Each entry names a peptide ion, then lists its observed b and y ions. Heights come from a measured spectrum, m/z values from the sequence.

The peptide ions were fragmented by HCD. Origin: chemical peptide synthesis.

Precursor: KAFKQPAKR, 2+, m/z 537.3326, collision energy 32
175.119 100 y1+
347.208 12 b3+
437.767 23 y7++
471.304 40 y4+
473.285 15 y8++
599.362 29 y5+
603.361 8 b5+
727.457 23 y6+
874.526 33 y7+
945.563 32 y8+

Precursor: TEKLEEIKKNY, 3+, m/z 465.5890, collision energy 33
182.081 40 y1+
231.098 39 b2+
276.661 3 y4++
296.124 16 y2+
333.203 40 y5++
359.193 9 b3+
365.685 3 b6++
397.724 6 y6++
424.219 40 y3+
462.245 8 y7++
472.277 20 b4+
518.787 35 y8++
550.322 14 b9++
552.314 58 y4+
582.835 100 y9++
601.319 18 b5+
607.343 13 b10++
647.356 26 y10++
665.398 19 y5+
730.362 19 b6+
794.441 17 y6+
843.446 5 b7+
923.483 21 y7+
1036.567 14 y8+

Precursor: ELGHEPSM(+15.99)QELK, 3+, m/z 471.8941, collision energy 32
147.113 100 y1+
243.134 8 b2+
260.197 99 y2+
300.155 17 b3+
332.670 6 y5++
376.186 10 y6++
389.239 26 y3+
424.713 9 y7++
437.214 16 b4+
517.298 53 y4+
557.763 5 y9++
566.257 9 b5+
586.274 12 y10++
642.816 2 y11++
664.333 50 y5+
750.342 2 b7+
751.365 17 y6+
848.418 33 y7+
977.461 8 y8+

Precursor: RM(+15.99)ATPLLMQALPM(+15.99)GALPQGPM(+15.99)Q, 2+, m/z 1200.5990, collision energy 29
147.076 3 y1+
294.112 3 y2+
304.144 1 b2+
375.181 1 b3+
391.165 18 y3+
448.186 24 y4+
476.229 5 b4+
576.245 1 y5+
673.297 100 y6+
686.365 3 b6+
786.381 10 y7+
799.449 4 b7+
864.454 1 b16++
914.440 2 y9+
930.490 2 b8+
1058.549 2 b9+
1127.564 3 b21++
1129.586 3 b10+
1158.528 17 y11+
1242.670 21 b11+
1271.612 2 y12+
1486.758 3 b13+
1543.779 1 b14+
1614.816 5 b15+
1727.901 37 b16+
1953.012 5 b18+

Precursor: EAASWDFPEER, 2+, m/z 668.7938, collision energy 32
175.119 15 y1+
201.087 33 b2+
272.124 11 b3+
304.162 23 y2+
339.166 1 y5++
359.156 4 b4+
433.204 4 y3+
489.719 2 y7++
530.257 75 y4+
545.235 1 b5+
677.325 100 y5+
792.352 82 y6+
978.432 36 y7+
1065.464 37 y8+
1136.501 18 y9+

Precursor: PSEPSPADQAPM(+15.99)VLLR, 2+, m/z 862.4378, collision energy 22
175.119 12 y1+
185.092 7 b2+
288.203 6 y2+
314.135 34 b3+
401.287 8 y3+
411.187 4 b4+
498.219 29 b5+
500.355 2 y4+
613.832 24 y11++
657.348 4 y12++
666.309 6 b7+
705.874 100 y13++
744.444 28 y6+
770.395 17 y14++
781.336 23 b8+
813.911 4 y15++
815.481 13 y7+
909.395 6 b9+
943.539 21 y8+
980.432 12 b10+
1058.566 6 y9+
1129.603 2 y10+
1226.656 25 y11+
1313.688 3 y12+
1410.741 23 y13+
1549.757 3 b15+

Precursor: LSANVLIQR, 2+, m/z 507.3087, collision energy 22
175.119 12 y1+
201.123 34 b2+
272.160 3 b3+
303.178 22 y2+
371.732 2 y6++
386.203 14 b4+
407.251 13 y7++
416.262 43 y3+
450.767 7 y8++
485.272 29 b5+
529.346 100 y4+
598.356 13 b6+
628.414 25 y5+
711.440 5 b7+
742.457 37 y6+
813.494 62 y7+
839.499 3 b8+
900.526 34 y8+